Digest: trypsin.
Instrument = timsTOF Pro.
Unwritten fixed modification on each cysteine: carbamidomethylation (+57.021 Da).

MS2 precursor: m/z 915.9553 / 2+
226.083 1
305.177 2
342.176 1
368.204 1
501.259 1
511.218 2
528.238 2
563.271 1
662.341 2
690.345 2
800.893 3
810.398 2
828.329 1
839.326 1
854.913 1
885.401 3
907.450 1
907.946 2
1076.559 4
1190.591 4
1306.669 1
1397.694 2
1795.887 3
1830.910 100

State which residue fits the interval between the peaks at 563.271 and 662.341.
The step is 99.070; valine (V) has residue mass 99.068 and matches it.

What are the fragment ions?
305.177 = y(3); 563.271 = y(5); 662.341 = y(6); 1190.591 = y(11); 342.176 = b(3); 528.238 = b(5); 885.401 = b(8); 1397.694 = b(13); 800.893 = y(15)-17^2; 511.218 = b(5)-17; 690.345 = b(13)-18^2; 907.450 = parent-17^2; 1830.910 = parent; 907.946 = parent-17^2 M+1

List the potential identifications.
NVQDAIDEGKVVEETGK
Chance of being right: 0.99

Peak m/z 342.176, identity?
The ion at m/z 342.176 is b(3), corresponding to the first 3 residues (NVQ), charge 1+.